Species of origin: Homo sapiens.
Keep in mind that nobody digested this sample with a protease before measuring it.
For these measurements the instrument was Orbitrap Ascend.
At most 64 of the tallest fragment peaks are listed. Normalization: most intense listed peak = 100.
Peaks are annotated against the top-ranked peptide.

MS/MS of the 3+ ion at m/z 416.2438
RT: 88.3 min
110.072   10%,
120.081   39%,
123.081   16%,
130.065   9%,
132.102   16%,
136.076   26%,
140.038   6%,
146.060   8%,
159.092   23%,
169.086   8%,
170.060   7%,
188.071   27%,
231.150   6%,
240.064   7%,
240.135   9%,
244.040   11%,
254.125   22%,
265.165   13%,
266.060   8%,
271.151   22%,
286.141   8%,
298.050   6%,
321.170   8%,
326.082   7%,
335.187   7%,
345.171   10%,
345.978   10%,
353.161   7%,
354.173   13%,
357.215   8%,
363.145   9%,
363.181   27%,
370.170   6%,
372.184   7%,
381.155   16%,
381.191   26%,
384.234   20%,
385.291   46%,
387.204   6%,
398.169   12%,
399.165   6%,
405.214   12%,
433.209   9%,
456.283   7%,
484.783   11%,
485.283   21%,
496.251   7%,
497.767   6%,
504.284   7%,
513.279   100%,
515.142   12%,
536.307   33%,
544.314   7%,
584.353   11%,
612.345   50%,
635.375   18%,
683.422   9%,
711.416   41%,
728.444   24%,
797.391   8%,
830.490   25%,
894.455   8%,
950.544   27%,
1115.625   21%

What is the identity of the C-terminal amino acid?
L/I = leucine or isoleucine.

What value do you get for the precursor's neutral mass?
Evaluating 3 × (m/z − 1.00728) gives 1245.710 Da.

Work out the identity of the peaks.
513.279 → b4
612.345 → b5
711.416 → b6
120.081 → immonium F
536.307 → y4
950.544 → b8-H2O
271.151 → b2
254.125 → b2-NH3
1115.625 → b9
485.283 → a4
384.234 → b3
635.375 → y5
132.102 → y1
405.214 → int KEF
584.353 → a5
484.783 → b8++
683.422 → a6
357.215 → int VKE
504.284 → int VKEF
496.251 → b4-NH3
456.283 → int EVVK
387.204 → int KEF-H2O

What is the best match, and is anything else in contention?
NRLEVVKEFL
Est. probability: 0.99

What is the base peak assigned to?
m/z 513.279, ion b4, the first 4 residues (NRLE), charge 1+.

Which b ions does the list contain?
b2, b3, b4, b5, b6, b8 and b9.